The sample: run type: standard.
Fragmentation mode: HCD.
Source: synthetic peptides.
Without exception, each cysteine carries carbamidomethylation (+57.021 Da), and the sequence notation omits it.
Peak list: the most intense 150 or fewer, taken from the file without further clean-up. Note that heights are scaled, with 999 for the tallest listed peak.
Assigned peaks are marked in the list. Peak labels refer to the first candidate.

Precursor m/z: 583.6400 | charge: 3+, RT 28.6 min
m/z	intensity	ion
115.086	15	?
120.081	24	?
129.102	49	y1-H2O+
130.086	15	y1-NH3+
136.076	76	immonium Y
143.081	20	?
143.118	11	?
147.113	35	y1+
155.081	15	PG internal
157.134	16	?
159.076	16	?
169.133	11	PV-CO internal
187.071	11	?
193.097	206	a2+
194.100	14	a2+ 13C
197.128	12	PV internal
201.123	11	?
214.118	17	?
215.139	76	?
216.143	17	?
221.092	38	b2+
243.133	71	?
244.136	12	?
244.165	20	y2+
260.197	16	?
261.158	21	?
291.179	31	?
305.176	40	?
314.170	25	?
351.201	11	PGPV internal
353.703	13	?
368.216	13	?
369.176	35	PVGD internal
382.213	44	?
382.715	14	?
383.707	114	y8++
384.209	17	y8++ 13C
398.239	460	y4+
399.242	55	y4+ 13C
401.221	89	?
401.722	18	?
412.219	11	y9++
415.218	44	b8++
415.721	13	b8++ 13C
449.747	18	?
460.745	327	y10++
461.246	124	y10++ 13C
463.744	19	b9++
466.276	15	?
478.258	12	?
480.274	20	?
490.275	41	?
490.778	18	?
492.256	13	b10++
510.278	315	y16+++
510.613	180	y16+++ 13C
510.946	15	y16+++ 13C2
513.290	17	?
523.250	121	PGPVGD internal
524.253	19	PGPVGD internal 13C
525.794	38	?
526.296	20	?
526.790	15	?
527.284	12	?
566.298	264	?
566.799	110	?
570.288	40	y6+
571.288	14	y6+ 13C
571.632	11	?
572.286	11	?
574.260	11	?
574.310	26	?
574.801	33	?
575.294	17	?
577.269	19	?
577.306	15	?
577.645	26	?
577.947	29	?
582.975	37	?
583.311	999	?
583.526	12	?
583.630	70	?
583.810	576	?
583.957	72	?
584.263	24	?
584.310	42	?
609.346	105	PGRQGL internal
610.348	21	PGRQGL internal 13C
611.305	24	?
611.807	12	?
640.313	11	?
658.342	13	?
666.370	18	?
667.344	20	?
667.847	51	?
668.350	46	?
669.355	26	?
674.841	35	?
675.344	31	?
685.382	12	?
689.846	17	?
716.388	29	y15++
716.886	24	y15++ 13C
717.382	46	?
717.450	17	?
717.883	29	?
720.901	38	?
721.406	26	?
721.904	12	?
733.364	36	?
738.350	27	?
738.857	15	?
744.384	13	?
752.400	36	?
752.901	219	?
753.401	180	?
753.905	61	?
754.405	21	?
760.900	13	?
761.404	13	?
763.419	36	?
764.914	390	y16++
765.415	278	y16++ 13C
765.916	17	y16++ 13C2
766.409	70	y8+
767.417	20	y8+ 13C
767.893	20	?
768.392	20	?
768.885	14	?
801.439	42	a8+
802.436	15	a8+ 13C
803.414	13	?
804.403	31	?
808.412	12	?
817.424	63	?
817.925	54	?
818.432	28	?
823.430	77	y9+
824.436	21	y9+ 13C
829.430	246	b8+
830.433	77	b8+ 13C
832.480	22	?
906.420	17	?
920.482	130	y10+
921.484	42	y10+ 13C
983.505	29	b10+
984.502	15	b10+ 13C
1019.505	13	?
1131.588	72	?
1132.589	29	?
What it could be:
1. GYPGRQGLPGPVGDPGPK [99%]
Theoretical neutral mass: 1747.9006 Da
Precursor error: -1.4 ppm
Intensity explained: 46%
Residues whose order the peaks leave open: G1-Y2, G4-L8, P11-V12, G13-D14, P15-G16